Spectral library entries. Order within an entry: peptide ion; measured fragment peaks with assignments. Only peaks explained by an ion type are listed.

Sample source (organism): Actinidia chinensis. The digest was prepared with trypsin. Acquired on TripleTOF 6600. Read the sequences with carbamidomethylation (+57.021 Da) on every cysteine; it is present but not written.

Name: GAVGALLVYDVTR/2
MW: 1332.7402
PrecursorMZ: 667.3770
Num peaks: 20
200.139 4 a3
228.135 6 b3
276.170 4 y2
285.155 9 b4
328.195 17 a5
356.191 22 b5
375.237 7 y3
469.277 16 b6
490.259 15 y4
554.369 9 a7
564.351 7 b7-H2O
582.359 18 b7
653.322 50 y5
658.381 5 precursor-H2O 2+
681.428 9 b8
752.390 82 y6
865.480 100 y7
978.555 56 y8
1049.598 25 y9
1106.613 69 y10
Match confidence: 95%

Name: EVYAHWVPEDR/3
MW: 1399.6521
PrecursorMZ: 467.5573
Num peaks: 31
110.073 1 Imm-H
136.076 14 Imm-Y
175.121 4 y1
201.124 11 a2
209.103 2 int AH
211.107 5 b2-H2O
229.117 1 b2
258.627 21 y4 2+
290.146 5 y2
296.152 1 int HW-CO
324.145 2 int HW
374.167 4 b3-H2O
395.183 2 int AHW
419.184 3 y3
445.207 2 b4-H2O
469.729 7 y7 2+
499.223 1 y4-NH3
505.247 8 y8 2+
516.240 100 y4
558.246 2 int YAHW
582.260 3 b5-H2O
586.777 31 y9 2+
600.275 1 b5
615.309 4 y5
636.311 2 y10 2+
768.343 17 b6-H2O
786.350 1 b6
801.386 11 y6
867.415 15 b7-H2O
885.414 1 b7
1172.554 3 y9
Match confidence: 99%

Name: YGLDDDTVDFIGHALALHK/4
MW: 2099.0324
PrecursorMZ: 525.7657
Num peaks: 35
110.070 5 Imm-H
120.080 7 Imm-F
129.103 2 y1-H2O
136.075 6 Imm-Y
215.102 2 int VD
235.108 4 int DF-CO
263.102 6 int DF
284.172 3 y2
334.180 2 b3
395.238 3 y7 2+
397.254 2 y3
423.752 8 y8 2+
449.200 6 b4
468.289 3 y4
480.293 9 y9 2+
564.231 9 b5
581.382 3 y5
602.833 2 y11-NH3 2+
611.341 100 y11 2+
652.412 6 y6
661.246 4 b6-H2O
679.257 15 b6
702.405 2 y13-H2O 2+
752.309 2 a7
762.293 26 b7-H2O
780.304 21 b7
789.487 2 y7
846.491 21 y8
861.362 3 b8-H2O
959.574 3 y9
994.407 3 b9
1106.647 17 y10
1203.665 4 y11-H2O
1320.751 13 y12
1748.858 2 y16-H2O
Match confidence: 99%

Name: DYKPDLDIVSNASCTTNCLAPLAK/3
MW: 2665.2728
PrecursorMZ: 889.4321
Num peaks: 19
136.075 6 Imm-Y
186.087 6 int NA
218.152 14 y2
428.286 100 y4
499.328 50 y5
612.419 17 y6
619.272 14 b5
666.325 21 b12 2+
772.427 36 y7
886.475 38 y8
960.465 50 b8
987.544 14 y9
1088.576 57 y10
1110.991 17 b20-H2O 2+
1128.544 21 b10-H2O
1248.625 36 y11
1313.637 14 b12-H2O
1331.674 14 b12
1335.653 58 y12
Match confidence: 99%